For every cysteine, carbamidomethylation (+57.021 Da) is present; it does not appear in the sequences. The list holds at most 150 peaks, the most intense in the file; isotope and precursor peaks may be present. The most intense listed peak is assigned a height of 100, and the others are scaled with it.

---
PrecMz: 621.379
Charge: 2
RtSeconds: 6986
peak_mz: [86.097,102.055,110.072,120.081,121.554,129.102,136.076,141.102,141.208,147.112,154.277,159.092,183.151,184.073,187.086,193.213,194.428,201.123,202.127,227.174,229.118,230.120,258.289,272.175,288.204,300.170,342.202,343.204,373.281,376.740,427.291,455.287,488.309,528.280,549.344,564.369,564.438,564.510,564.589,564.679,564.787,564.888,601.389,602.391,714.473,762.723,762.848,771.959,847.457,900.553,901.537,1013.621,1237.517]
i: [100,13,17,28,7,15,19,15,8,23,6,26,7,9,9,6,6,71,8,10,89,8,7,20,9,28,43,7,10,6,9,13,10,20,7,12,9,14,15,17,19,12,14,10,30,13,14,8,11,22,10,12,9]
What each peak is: 86.097 imm. L/I; 229.118 b2; 201.123 a2; 342.202 b3; 714.473 y6; 300.170 internal IW; 159.092 imm. W; 147.112 y1; 900.553 y7; 272.175 internal IW-CO; 528.280 b4; 129.102 y1-H2O; 601.389 y5; 102.055 imm. E; 455.287 internal LLDL; 227.174 internal LL; 488.309 y4; 373.281 y3; 602.391 y5 M+1; 230.120 b2 M+1; 202.127 a2 M+1; 343.204 b3 M+1
Peptide: VEIWLLDLLK, 99%
Modified residues: none | Calculated mass: 1240.7431 Da | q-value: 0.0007 | Cleavage: one end was not made by the enzyme | Stretches of unproven order: V1-E2

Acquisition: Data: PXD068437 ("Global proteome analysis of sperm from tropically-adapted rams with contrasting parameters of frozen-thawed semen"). Organism of origin: Ovis aries. Sample details: strain: hair sheep. The protein sample was treated with trypsin for digestion. The spectra were recorded on Q Exactive Plus.